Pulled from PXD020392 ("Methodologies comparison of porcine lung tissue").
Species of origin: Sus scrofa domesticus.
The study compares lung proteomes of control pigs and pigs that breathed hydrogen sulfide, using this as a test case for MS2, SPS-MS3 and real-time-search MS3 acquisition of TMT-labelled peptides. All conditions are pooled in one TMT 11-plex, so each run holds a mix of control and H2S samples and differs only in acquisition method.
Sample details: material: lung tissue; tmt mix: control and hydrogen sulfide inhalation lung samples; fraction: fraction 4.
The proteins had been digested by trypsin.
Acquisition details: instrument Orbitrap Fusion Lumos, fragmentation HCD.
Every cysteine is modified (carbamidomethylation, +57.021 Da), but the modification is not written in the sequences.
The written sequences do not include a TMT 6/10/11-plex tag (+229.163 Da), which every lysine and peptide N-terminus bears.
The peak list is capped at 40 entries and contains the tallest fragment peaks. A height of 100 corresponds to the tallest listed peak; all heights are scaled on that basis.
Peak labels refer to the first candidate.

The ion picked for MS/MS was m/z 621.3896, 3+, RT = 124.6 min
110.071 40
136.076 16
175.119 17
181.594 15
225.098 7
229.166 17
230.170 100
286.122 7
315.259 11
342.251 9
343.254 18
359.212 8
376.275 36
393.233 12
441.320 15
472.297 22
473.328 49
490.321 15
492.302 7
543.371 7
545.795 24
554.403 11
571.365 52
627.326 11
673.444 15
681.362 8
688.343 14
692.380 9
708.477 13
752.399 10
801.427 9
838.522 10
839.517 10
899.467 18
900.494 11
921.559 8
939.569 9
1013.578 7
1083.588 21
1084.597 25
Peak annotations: 376.275: y1, 473.328: y2, 673.444: y4, 359.212: b1, 472.297: b2, 571.365: b3, 838.522: b6, 939.569: b7, 921.559: b7-H2O, 543.371: a3, 110.071: imm(H), 230.170: whole tag
Suggested sequence: ELVPLGTLHSLPK, confident
Formula: C81[13C]8H150N18[15N]2O22
Calculated mass: 1861.1443 Da
Bonds covered: 8 of 12
Neutral mass: 1861.147 Da